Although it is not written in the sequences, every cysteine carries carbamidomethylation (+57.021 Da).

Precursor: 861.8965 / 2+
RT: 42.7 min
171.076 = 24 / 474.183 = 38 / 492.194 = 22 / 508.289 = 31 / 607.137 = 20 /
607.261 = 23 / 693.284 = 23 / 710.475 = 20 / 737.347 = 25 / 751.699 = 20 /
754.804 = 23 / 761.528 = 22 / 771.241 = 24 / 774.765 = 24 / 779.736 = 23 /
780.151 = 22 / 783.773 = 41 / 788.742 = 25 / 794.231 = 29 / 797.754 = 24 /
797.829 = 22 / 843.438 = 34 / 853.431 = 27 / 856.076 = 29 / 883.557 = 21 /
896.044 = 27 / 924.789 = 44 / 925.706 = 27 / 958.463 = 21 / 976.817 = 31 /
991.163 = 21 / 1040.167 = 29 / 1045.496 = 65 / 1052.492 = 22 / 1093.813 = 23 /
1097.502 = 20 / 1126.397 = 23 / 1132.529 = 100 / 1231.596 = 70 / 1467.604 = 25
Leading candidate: STSSEVSSDTAYFVSR (fairly confident, 90%)
Modified residues: none
Molecular formula: C72H111N19O30
Calculated monoisotopic mass: 1721.7744 Da
Intensity explained: 34%
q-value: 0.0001
Species: Toxoplasma gondii
Observed mass: 1721.778 Da
Order not fixed by the main ion series: S1-E5, T10-Y12, F13-R16
Interpreted peaks: y10+ at 1132.529, y11+ at 1231.596, y9+ at 1045.496, b5-H2O+ at 474.183, y7+ at 843.438, y4+ at 508.289, b2-H2O+ at 171.076, b5+ at 492.194, y8+ at 958.463

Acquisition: This one is from Toxoplasma gondii ME49. Recorded for this sample: extract: streptavidin enrichment of biotinylated proteins, in-gel tryptic digest. Digestion protease: trypsin.